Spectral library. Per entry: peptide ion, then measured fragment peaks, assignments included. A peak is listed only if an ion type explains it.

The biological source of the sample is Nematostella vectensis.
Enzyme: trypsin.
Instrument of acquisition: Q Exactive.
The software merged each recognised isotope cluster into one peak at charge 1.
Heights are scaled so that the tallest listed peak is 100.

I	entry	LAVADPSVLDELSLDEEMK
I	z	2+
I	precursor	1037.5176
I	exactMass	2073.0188
# Product m/z, Height, assignment
1604.773, 100, y14+
1321.622, 35, y11+
185.129, 30, b2+
284.197, 24, b3+
1208.537, 24, y10+
851.380, 21, y7+
286.140, 18, int. VAD
1790.832, 11, y16+
470.265, 10, b5+
964.468, 10, y8+
1719.808, 9, y15+
1420.707, 9, y12+
171.113, 9, int. AV
1093.504, 9, y9+
157.133, 8, a2+
764.347, 8, y6+
357.178, 7, int. AVAD
1507.717, 6, y13+
355.234, 6, b4+
651.267, 6, y5+
512.275, 5, int. PSVLD
242.150, 5, int. AVA
147.113, 5, y1+
1586.767, 5, y14-H2O+
201.123, 5, int. LS
536.237, 5, y4+
284.161, 4, int. PSV
278.154, 4, y2+
185.093, 4, int. PS
654.350, 4, b7+
397.245, 3, int. PSVL
143.118, 3, int. AV-CO
266.150, 3, int. PSV-H2O
229.118, 3, int. LD
753.419, 3, b8+
Confidence: 99%

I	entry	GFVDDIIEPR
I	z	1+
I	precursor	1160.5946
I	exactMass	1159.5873
# Product m/z, Height, assignment
272.172, 100, y2+
627.382, 59, y5+
742.408, 54, y6+
647.304, 9, b6+
175.119, 7, y1+
1143.567, 6, p-NH3+
534.221, 6, b5+
1142.587, 5, p-H2O+
889.430, 4, b8+
760.394, 4, b7+
619.309, 3, a6+
401.214, 3, y3+
516.207, 2, b5-H2O+
857.430, 2, y7+
629.289, 2, b6-H2O+
Confidence: 99%

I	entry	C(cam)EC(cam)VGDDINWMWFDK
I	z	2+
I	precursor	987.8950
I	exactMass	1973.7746
# Product m/z, Height, assignment
1426.614, 100, y11+
450.111, 95, b3+
290.081, 59, b2+
595.287, 57, y4+
409.208, 44, y3+
726.326, 33, y5+
262.086, 32, a2+
1026.444, 31, y7+
1525.688, 26, y12+
262.140, 20, y2+
232.112, 19, int. C(cam)V-CO
1139.533, 16, y8+
1254.559, 16, y9+
912.411, 12, y6+
147.113, 11, y1+
159.091, 11, Imm-W
1685.717, 10, y13+
1369.590, 8, y10+
422.116, 7, a3+
521.184, 7, a4+
260.107, 7, int. C(cam)V
272.070, 4, b2-H2O+
549.178, 3, b4+
Confidence: 99%

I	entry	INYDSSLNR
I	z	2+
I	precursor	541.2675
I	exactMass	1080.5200
# Product m/z, Height, assignment
86.097, 100, Imm-L/I
228.134, 24, b2+
576.308, 24, y5+
854.396, 24, y7+
136.076, 23, Imm-Y
691.336, 14, y6+
968.440, 12, y8+
211.108, 8, b2-NH3+
175.119, 8, y1+
200.139, 7, a2+
88.040, 5, Imm-D
87.056, 3, Imm-N
489.278, 3, y4+
951.418, 2, y8-NH3+
Confidence: 99%